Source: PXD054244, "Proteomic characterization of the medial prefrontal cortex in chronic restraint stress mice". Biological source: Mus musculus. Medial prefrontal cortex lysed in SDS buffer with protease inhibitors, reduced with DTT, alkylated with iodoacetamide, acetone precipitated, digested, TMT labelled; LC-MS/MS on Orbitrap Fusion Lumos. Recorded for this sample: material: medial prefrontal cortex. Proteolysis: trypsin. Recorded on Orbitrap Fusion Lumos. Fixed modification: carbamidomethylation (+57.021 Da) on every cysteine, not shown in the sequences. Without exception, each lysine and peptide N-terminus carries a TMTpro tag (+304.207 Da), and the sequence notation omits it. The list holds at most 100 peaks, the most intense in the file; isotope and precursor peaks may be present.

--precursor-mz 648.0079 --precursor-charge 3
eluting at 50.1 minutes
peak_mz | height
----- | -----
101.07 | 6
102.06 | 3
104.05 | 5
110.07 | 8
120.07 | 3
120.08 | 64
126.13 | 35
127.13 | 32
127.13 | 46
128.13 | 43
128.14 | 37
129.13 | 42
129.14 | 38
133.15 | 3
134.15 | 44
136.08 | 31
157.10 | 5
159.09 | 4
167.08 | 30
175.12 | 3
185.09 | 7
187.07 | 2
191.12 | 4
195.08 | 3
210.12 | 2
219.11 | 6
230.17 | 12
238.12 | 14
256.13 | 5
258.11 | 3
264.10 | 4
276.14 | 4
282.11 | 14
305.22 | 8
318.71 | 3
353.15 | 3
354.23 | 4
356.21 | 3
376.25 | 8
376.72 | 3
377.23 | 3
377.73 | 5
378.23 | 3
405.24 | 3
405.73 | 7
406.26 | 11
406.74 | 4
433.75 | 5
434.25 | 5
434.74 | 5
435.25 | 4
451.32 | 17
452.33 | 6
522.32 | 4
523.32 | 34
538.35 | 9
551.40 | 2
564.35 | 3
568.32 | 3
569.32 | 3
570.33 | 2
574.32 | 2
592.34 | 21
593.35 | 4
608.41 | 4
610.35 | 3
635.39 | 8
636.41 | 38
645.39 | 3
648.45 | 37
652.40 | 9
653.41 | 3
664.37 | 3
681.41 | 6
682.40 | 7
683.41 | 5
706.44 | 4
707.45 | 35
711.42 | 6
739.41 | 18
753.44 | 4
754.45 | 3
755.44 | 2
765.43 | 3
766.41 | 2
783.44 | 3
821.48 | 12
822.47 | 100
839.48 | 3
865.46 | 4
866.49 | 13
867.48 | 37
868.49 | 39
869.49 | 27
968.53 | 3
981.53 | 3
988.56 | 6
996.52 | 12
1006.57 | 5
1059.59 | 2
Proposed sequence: TWFQEYMNSK
Conf.: confident, 99%
Calculated monoisotopic mass: 1940.9952 Da; Mass error: +3.4 ppm; Matched intensity: 54%; Bonds covered: 9 of 9; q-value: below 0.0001; Protein match: Nuclear pore complex protein Nup93 (Nup93, Q8BJ71); Species: Mus musculus; Precursor neutral mass: 1941.002 Da
Labelled peaks:
101.07	imm Q
102.06	imm E
104.05	imm M
120.08	imm F
126.13	reporter ion
127.13	reporter ion
127.13	reporter ion
128.13	reporter ion
128.14	reporter ion
129.13	reporter ion
129.14	reporter ion
133.15	reporter ion
134.15	reporter ion
136.08	imm Y
159.09	imm W
305.22	tag ion
406.26	b1
451.32	y1
452.33	y1 13C
538.35	y2
564.35	a2
574.32	b2-H2O
592.34	b2
652.40	y3
711.42	a3
739.41	b3
765.43	y4-H2O
766.41	y4-NH3
783.44	y4
867.48	b4
868.49	b4 13C
869.49	b4 13C2
996.52	b5